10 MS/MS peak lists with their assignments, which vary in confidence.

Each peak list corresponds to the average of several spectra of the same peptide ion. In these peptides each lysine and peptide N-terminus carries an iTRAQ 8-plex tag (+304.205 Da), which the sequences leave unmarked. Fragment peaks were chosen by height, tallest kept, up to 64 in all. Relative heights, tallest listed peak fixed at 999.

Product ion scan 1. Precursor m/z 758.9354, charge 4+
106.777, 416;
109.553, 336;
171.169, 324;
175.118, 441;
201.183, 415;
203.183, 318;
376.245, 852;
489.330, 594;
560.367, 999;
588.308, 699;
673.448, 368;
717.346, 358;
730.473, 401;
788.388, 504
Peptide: ALALGASGIFIGRPVVFSLAAEGEAGVR
Confidence in the match: good, 90%
Share of listed intensity explained: 74%
From protein: Glycolate oxidase 1 (GLO1, Q9LRR9)
Order not shown by the fragments: A6-A20, G23-V27
Fragment assignments: 560.367 b3, 376.245 b1, 588.308 y6, 489.330 b2, 788.388 y8, 175.118 y1, 730.473 b5, 673.448 b4, 717.346 y7

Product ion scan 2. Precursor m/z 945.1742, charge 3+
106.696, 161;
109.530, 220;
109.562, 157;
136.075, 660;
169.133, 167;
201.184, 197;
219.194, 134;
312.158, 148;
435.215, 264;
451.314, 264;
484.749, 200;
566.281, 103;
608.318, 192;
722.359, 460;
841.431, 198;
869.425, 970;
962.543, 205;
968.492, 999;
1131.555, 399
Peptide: TSDNFVYVASEVGVVPVDEAK
Confidence in the match: good, 90%
Share of listed intensity explained: 74%
From protein: Ferredoxin-dependent glutamate synthase 1, chloroplastic/mitochondrial (GLU1, Q9ZNZ7)
Order not shown by the fragments: T1-D3, V8-V15, P16-A20
Fragment assignments: 968.492 b6, 869.425 b5, 136.075 Y immonium, 722.359 b4, 1131.555 b7, 451.314 y1, 962.543 y6, 841.431 a5, 608.318 b3, 312.158 PVD internal

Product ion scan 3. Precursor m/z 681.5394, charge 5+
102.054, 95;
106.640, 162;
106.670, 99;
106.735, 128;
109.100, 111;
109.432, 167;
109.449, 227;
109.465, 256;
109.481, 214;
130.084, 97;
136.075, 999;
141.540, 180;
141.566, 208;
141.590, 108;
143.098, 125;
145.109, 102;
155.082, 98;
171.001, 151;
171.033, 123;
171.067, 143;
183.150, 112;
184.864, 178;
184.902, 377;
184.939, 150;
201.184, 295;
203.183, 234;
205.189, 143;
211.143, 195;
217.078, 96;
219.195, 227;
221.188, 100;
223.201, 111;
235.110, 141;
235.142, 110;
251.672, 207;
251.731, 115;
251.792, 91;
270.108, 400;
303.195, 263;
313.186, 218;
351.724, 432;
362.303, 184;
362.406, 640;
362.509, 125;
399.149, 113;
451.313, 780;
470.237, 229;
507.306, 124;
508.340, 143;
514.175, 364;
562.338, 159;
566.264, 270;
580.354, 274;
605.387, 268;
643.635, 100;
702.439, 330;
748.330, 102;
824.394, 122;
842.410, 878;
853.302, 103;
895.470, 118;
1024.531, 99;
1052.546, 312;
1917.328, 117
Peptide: TTYGDPLIYVTENGFSTPGDEDFEK
Confidence in the match: tentative, 60%
Fragment assignments: 136.075 Y immonium, 842.410 b5, 451.313 y1, 270.108 GDP internal, 514.175 PGDED internal, 1052.546 b7, 580.354 y2, 562.338 y2-H2O, 507.306 b2, 824.394 b5-H2O, 399.149 PGDE internal, 102.054 E immonium

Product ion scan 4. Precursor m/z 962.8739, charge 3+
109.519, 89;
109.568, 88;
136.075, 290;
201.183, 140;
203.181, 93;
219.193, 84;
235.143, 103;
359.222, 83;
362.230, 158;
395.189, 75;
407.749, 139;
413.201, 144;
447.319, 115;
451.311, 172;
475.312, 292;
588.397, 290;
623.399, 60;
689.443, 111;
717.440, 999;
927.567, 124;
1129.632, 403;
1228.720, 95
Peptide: GIIEPISDVYVNLVNADFTAK
Confidence in the match: good, 90%
Share of listed intensity explained: 78%
From protein: D-3-phosphoglycerate dehydrogenase 1, chloroplastic (PGDH1, O49485)
Order not shown by the fragments: P5-I6, S7-D8, Y10-F18, T19-A20
Fragment assignments: 717.440 b4, 1129.632 b8, 475.312 b2, 588.397 b3, 136.075 Y immonium, 451.311 y1, 362.230 b1, 413.201 PISD internal, 927.567 b6, 447.319 a2, 689.443 a4, 1228.720 b9, 623.399 y3

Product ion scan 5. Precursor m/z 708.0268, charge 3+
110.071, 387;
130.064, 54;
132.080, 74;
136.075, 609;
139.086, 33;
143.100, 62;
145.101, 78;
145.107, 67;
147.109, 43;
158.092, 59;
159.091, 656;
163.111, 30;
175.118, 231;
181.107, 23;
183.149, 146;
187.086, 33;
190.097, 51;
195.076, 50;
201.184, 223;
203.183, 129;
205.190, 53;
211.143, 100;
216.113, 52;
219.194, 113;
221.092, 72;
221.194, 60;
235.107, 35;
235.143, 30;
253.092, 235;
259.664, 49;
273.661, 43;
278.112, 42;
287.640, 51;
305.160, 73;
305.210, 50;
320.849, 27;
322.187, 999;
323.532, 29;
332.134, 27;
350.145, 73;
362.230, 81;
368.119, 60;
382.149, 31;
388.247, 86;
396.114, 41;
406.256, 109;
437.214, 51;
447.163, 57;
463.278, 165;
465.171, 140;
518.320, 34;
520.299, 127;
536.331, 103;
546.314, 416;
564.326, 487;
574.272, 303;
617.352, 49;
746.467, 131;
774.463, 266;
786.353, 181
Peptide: TGTPLVYGGWPDHDFR
Confidence in the match: firm, 99%
Share of listed intensity explained: 76%
From protein: EP1-like glycoprotein 2 (At1g78830, Q9ZVA2)
Order not shown by the fragments: P4-L5, V6-W10, P11-D12
Fragment assignments: 322.187 y2, 159.091 W immonium, 136.075 Y immonium, 564.326 b3, 546.314 b3-H2O, 110.071 H immonium, 574.272 y4, 774.463 b5, 253.092 DH internal, 175.118 y1, 786.353 y6, 463.278 b2, 183.149 PL-CO internal, 465.171 PDHD internal, 746.467 a5, 406.256 b1, 536.331 a3, 211.143 PL internal, 305.160 y2-NH3, 350.145 PDH internal, 221.092 YG internal, 368.119 DHD internal, 158.092 y1-NH3, 287.640 y4++, 437.214 y3, 305.210 cleaved tag, 278.112 YGG internal

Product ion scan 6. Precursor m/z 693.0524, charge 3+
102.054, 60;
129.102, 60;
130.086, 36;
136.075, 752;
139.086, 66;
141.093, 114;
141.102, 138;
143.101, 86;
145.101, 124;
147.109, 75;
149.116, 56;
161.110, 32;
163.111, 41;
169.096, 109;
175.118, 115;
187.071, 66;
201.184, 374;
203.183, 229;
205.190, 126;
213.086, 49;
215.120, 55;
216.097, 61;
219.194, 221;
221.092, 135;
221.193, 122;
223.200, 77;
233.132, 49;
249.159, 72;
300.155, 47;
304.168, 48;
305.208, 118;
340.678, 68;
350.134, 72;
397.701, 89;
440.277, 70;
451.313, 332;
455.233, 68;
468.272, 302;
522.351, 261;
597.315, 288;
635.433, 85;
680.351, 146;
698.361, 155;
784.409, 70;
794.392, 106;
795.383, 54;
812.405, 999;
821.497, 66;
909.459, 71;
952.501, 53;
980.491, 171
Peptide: YETNPALYGELAK
Confidence in the match: firm, 99%
Share of listed intensity explained: 66%
Order not shown by the fragments: L7-Y8, G9-E10
Fragment assignments: 812.405 b4, 136.075 Y immonium, 451.313 y1, 468.272 b1, 597.315 b2, 522.351 y2, 980.491 b6, 698.361 b3, 680.351 b3-H2O, 141.102 PA-CO internal, 221.092 YG internal, 305.208 cleaved tag, 169.096 PA internal, 794.392 b4-H2O, 635.433 y3, 350.134 YGE internal, 909.459 b5, 440.277 a1, 784.409 a4, 821.497 y5, 187.071 GE internal, 216.097 TN internal, 102.054 E immonium, 795.383 b4-NH3, 952.501 a6, 300.155 GEL internal

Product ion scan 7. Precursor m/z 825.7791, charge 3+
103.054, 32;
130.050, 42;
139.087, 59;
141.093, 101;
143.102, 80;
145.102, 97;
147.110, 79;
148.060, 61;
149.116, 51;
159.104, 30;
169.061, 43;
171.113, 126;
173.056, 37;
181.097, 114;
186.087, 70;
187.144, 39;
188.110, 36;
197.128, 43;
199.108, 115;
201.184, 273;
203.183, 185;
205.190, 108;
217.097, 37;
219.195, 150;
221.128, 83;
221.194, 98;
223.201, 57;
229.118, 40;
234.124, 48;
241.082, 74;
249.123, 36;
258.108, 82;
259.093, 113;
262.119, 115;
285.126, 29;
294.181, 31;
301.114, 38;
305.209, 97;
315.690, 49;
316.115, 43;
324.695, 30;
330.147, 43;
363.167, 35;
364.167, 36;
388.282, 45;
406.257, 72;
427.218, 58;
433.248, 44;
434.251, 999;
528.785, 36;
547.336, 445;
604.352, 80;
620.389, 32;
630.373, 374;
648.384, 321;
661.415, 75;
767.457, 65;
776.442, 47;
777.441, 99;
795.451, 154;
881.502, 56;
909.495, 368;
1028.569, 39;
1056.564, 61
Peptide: EITFNFPTIDKLDGQE
Confidence in the match: good, 90%
Share of listed intensity explained: 68%
From protein: Ribulose bisphosphate carboxylase large chain (rbcL, O03042)
Order not shown by the fragments: P7-Q15
Fragment assignments: 434.251 b1, 547.336 b2, 630.373 b3-H2O, 909.495 b5, 648.384 b3, 795.451 b4, 171.113 PT-CO internal, 262.119 FN internal, 199.108 PT internal, 181.097 PT-H2O internal, 259.093 y2-NH3, 777.441 b4-H2O, 305.209 cleaved tag, 221.128 TF-CO internal, 258.108 y2-H2O, 661.415 IDK internal, 406.257 a1, 186.087 GQ internal, 767.457 a4, 1056.564 b6, 148.060 y1, 427.218 PTID internal, 881.502 a5, 234.124 FN-CO internal, 776.442 DKLD internal, 316.115 y3-NH3, 130.050 y1-H2O, 229.118 ID internal, 1028.569 a6, 301.114 DGQ internal, 173.056 DG internal, 249.123 TF internal, 363.167 TFN internal, 620.389 a3

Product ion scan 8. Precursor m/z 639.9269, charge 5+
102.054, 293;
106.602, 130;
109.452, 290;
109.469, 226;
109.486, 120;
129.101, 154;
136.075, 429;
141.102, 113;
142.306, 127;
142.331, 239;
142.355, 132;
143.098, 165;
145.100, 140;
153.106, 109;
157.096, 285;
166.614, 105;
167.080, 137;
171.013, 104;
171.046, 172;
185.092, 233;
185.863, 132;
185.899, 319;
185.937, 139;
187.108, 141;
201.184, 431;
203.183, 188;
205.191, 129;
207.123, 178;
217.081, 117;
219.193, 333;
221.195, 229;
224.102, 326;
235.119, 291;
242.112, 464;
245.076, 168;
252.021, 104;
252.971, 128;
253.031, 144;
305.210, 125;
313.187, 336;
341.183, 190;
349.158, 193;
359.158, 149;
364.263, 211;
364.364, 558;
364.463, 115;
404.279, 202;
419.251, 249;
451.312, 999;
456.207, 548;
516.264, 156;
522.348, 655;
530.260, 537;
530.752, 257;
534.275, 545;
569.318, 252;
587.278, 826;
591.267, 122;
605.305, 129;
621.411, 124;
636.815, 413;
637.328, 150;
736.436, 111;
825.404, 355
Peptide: NN(+0.98)AGYPHNVVFDEDEIPSGVDVAK
Confidence in the match: fair, 75%
Alternative assignments: N(+0.98)NAGYPHNVVFDEDEIPSGVDVAK, speculative, 15%
From protein: Plastocyanin major isoform, chloroplastic (DRT112, P42699)
Fragment assignments under the best match: 451.312 y1, 587.278 b8++, 522.348 y2, 456.207 PSGVD internal, 534.275 b2, 530.260 b7++, 242.112 PSG internal, 136.075 Y immonium, 636.815 b9++, 825.404 b5, 313.187 NVV internal, 224.102 PSG-H2O internal, 102.054 E immonium, 530.752 b7++ isotope, 419.251 b1, 349.158 PHN internal, 341.183 PSGV internal, 516.264 b2-H2O, 605.305 b3, 305.210 cleaved tag, 621.411 y3, 736.436 y4

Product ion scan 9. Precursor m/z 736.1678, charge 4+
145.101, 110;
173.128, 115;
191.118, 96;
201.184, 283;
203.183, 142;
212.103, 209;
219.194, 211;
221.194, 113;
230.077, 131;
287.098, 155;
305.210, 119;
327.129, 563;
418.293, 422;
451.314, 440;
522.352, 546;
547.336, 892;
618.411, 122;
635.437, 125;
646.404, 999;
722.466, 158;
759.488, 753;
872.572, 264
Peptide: IEVLLGGGDGSLAFIPNDFSIAK
Confidence in the match: good, 90%
Share of listed intensity explained: 85%
From protein: Plastocyanin major isoform, chloroplastic (DRT112, P42699)
Order not shown by the fragments: G6-F19
Fragment assignments: 646.404 b3, 547.336 b2, 759.488 b4, 327.129 PND internal, 522.352 y2, 451.314 y1, 418.293 b1, 872.572 b5, 212.103 PN internal, 722.466 y4, 287.098 GGGD internal, 230.077 ND internal, 635.437 y3, 618.411 a3, 305.210 cleaved tag

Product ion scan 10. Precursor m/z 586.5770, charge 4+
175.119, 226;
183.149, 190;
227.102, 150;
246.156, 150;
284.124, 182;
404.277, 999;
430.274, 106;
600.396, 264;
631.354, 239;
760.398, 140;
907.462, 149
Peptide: VPVLETPEGPIFESNAIAR
Confidence in the match: good, 90%
Share of listed intensity explained: 93%
From protein: Probable elongation factor 1-gamma 2 (At1g57720, Q9FVT2)
Order not shown by the fragments: P2-V3, L4-I11, S14-N15, A16-I17
Fragment assignments: 404.277 b1, 600.396 b3, 631.354 y6, 175.119 y1, 284.124 PEG internal, 227.102 PE internal, 246.156 y2, 907.462 y8, 760.398 y7, 430.274 y4

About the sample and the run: This one is from Arabidopsis thaliana. Peptides were fragmented with HCD.